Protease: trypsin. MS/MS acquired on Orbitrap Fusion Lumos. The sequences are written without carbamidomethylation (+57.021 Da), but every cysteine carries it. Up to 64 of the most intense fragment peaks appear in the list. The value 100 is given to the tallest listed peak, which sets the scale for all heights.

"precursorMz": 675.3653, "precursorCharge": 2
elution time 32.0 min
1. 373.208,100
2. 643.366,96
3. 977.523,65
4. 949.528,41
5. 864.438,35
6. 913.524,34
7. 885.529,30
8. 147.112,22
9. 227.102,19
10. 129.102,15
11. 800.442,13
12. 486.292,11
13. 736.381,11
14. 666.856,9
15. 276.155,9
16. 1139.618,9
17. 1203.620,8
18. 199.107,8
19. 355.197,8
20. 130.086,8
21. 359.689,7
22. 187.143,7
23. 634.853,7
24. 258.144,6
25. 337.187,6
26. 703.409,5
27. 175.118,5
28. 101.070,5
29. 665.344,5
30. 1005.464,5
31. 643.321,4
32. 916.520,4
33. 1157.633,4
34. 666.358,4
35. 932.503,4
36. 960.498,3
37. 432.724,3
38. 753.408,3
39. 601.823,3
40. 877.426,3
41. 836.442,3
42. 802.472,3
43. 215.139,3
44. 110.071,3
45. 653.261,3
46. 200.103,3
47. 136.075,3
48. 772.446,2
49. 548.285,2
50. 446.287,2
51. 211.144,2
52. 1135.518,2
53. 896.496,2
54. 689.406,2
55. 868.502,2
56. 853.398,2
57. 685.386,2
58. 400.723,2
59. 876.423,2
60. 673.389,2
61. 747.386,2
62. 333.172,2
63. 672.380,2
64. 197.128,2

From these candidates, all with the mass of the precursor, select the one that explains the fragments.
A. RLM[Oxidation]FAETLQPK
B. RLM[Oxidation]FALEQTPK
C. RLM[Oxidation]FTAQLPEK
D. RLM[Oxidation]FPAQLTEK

C fits best. Compare the matched b and y ions: 2 for A, 2 for B, 12 for C and 3 for D.

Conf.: 0.99
Annotation: 147.112 (y(1) +K) | 276.155 (y(2) +E) | 373.208 (y(3) +P) | 486.292 (y(4) +L) | 685.386 (y(6) +AQ) | 665.344 (b(5)) | 333.172 (b(5)^2) | 736.381 (b(6) +A) | 864.438 (b(7) +Q) | 432.724 (b(7)^2) | 977.523 (b(8) +L) | 1203.620 (b(10) +PE) | 129.102 (y(1)-H2O) | 130.086 (y(1)-NH3) | 258.144 (y(2)-H2O) | 355.197 (y(3)-H2O) | 672.380 (b(6)-CH4SO) | 359.689 (b(6)-H2O^2) | 800.442 (b(7)-CH4SO) | 913.524 (b(8)-CH4SO) | 960.498 (b(8)-NH3) | 1139.618 (b(10)-CH4SO) | 836.442 (a(7)) | 949.528 (a(8)) | 643.366 (p-CH4SO^2) | 666.358 (p-H2O^2) | 666.856 (p-NH3^2) | 199.107 (int PE-CO) | 200.103 (int AQ) | 211.144 (int LP) | 227.102 (int PE) | 101.070 (imm. Q)
Likely co-fragmented peptide: LTQEEQALMER/2 at m/z 674.33, with 175.118 (y(1)) | 215.139 (b(2)) | 548.285 (y(4)) | 747.386 (y(6)) | 876.423 (y(7)) | 1005.464 (y(8))